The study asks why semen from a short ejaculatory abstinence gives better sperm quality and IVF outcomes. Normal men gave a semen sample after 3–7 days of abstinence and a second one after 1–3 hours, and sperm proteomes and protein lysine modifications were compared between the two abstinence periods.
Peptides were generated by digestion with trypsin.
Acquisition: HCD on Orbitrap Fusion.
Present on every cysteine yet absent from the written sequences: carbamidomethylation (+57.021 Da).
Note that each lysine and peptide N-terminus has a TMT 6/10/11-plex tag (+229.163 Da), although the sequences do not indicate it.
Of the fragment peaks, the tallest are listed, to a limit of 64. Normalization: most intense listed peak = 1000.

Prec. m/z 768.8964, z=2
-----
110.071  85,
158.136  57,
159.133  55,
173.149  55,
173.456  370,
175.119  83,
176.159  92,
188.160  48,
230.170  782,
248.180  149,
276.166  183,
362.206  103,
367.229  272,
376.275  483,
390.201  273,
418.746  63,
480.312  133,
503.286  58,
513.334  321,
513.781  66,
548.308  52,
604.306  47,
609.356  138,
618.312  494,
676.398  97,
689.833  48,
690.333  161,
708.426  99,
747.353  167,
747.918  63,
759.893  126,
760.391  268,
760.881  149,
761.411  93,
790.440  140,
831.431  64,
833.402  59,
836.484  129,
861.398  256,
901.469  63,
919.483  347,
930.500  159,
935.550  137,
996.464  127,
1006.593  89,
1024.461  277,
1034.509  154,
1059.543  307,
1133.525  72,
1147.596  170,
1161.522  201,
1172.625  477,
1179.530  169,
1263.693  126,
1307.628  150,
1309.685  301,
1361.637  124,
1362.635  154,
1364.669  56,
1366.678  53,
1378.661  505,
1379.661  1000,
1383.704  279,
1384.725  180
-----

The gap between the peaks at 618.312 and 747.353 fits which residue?
Spacing 129.041 -> glutamate (E), residue mass 129.043.

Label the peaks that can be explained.
230.170: cleaved tag, 618.312: b(3), 376.275: y(1), 919.483: y(5), 513.334: y(2), 1024.461: b(6), 390.201: b(1), 760.391: p-NH3++, 861.398: b(5), 1161.522: b(7), 1147.596: y(7), 747.353: b(4), 1034.509: y(6), 790.440: y(4), 996.464: a(6), 759.893: p-H2O++, 362.206: a(1), 676.398: y(3), 110.071: Imm-H, 1133.525: a(7), 901.469: y(5)-H2O, 833.402: a(5), 503.286: b(2)

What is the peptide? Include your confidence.
CLDENYHK
Probability correct: 99%

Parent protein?
Homogentisate 1,2-dioxygenase (HGD, Q93099), residues 418 to 425.

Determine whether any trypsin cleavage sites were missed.
No, none.

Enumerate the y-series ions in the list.
y1, y2, y3, y4, y5, y6 and y7.